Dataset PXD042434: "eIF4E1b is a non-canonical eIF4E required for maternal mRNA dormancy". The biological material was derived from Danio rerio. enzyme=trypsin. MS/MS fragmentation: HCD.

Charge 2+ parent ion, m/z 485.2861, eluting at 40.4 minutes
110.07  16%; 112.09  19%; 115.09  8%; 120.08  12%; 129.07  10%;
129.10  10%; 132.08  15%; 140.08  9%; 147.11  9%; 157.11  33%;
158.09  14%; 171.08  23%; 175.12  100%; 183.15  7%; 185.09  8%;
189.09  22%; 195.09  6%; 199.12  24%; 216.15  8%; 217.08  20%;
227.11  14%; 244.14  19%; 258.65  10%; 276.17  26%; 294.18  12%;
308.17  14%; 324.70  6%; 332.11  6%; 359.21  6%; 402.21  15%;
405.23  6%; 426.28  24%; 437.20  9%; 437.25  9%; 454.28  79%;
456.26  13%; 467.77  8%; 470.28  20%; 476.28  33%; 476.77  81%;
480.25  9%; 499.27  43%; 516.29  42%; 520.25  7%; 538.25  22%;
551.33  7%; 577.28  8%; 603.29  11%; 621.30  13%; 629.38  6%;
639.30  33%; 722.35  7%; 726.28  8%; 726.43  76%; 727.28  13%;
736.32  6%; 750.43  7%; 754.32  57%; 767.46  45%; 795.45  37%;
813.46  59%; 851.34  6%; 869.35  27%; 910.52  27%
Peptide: RSPLPPFR 0.99
Elemental formula: C45H72N14O10
Calculated mass: 968.5556 Da
Mass error: +2.1 ppm
Intensity explained: 61%
Order not shown by the fragments: none
Peak assignments: y1+ 175.12; y4+ 516.29; y4++ 258.65; y5+ 629.38; y6+ 726.43; y7+ 813.46; b2+ 244.14; b4+ 454.28; b5+ 551.33; b5++ 276.17; b6++ 324.70; b7+ 795.45; y1-H2O+ 157.11; y1-NH3+ 158.09; y3-NH3+ 402.21; y4-NH3+ 499.27; b2-NH3+ 227.11; b4-NH3+ 437.25; a2+ 216.15; a4+ 426.28; a7+ 767.46; p-H2O++ 476.28; p-NH3++ 476.77; int. SP 185.09; imm(R-NH3) 112.09; imm(F) 120.08